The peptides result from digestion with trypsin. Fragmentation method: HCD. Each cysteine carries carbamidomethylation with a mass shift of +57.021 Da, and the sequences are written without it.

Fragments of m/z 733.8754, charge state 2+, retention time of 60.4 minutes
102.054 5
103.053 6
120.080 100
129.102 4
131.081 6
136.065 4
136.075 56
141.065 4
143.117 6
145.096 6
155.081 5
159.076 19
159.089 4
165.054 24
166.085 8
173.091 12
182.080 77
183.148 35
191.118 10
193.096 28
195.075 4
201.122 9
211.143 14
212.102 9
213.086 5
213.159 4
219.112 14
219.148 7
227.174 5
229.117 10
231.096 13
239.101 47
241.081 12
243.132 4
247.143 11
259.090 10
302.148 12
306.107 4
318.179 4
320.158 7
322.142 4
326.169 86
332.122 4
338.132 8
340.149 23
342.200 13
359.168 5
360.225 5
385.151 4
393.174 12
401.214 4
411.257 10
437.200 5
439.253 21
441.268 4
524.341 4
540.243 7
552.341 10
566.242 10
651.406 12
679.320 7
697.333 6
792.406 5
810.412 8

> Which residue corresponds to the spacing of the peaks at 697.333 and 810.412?
Subtraction gives 113.079, which matches the residue mass of leucine or isoleucine (L/I) (113.084).

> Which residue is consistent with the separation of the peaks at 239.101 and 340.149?
The spacing comes out at 101.048. That corresponds to threonine (T), residue mass 101.048.

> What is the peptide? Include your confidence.
EEPIDIIVFATGY (prob. 0.99)

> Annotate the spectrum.
- imm(F), 120.080
- internal-PID, 326.169
- y_1, 182.080
- imm(Y), 136.075
- y_2, 239.101
- internal-PI-CO, 183.148
- y_3, 340.149
- internal-PIDI, 439.253
- internal-TG, 159.076
- internal-FA, 219.112
- internal-PI, 211.143
- internal-IDI, 342.200
- a_2, 231.096
- y_4-H2O, 393.174
- internal-PIDIIV, 651.406
- b_2-H2O, 241.081
- internal-FAT-H2O, 302.148
- internal-AT, 173.091
- internal-VF, 247.143
- b_2, 259.090
- internal-FA-CO, 191.118
- b_5-H2O, 566.242
- internal-ID, 229.117
- internal-ID-CO, 201.122
- b_3-H2O, 338.132
- b_7, 810.412
- internal-VF-CO, 219.148
- internal-FAT, 320.158
- y_5-H2O, 540.243
- b_6-H2O, 679.320
- b_6, 697.333
- internal-AT-CO, 145.096
- internal-TG-CO, 131.081
- internal-II, 227.174
- b_7-H2O, 792.406
- a_1, 102.054
- internal-IVF, 360.225
- internal-AT-H2O, 155.081
- internal-IV, 213.159
- internal-VFA, 318.179
- internal-TG-H2O, 141.065
- y_3-H2O, 322.142
- internal-DIIV, 441.268